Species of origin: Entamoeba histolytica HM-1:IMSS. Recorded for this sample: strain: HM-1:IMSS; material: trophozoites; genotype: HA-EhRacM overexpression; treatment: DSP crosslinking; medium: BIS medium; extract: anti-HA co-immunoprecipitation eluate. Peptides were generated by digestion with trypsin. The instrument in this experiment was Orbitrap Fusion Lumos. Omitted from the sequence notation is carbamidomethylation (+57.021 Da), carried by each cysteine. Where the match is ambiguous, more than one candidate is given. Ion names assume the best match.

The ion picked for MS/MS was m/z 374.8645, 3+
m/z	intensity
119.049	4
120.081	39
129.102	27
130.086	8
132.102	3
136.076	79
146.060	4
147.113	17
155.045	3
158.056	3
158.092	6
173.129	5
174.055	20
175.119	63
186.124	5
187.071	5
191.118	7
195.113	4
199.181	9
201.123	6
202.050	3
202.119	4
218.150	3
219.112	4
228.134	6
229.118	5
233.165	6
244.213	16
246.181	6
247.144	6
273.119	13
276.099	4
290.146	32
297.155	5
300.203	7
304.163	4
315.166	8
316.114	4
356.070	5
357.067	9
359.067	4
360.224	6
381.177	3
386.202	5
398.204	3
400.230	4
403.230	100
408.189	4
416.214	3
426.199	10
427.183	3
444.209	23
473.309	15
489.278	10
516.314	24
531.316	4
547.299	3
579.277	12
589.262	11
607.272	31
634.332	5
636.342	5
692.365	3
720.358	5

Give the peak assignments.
{"136.08": "Y immonium", "158.09": "y1-NH3", "175.12": "y1", "186.12": "b2", "187.07": "internal-GE", "201.12": "internal-LD-CO", "202.12": "y3^2", "229.12": "internal-LD", "273.12": "y2-NH3", "290.15": "y2", "297.16": "b3-H2O", "315.17": "b3", "316.11": "internal-GEE", "386.20": "y3-NH3", "403.23": "y3", "416.21": "a4", "426.20": "b4-H2O", "427.18": "b4-NH3", "444.21": "b4", "516.31": "y4", "579.28": "a5", "589.26": "b5-H2O", "607.27": "b5", "692.37": "a6", "720.36": "b6"}

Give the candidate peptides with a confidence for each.
KGEEYLLDR [0.99]

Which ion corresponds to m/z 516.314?
The peak at m/z 516.314 is assigned to y4, which represents the last 4 residues (LLDR), charge 1+.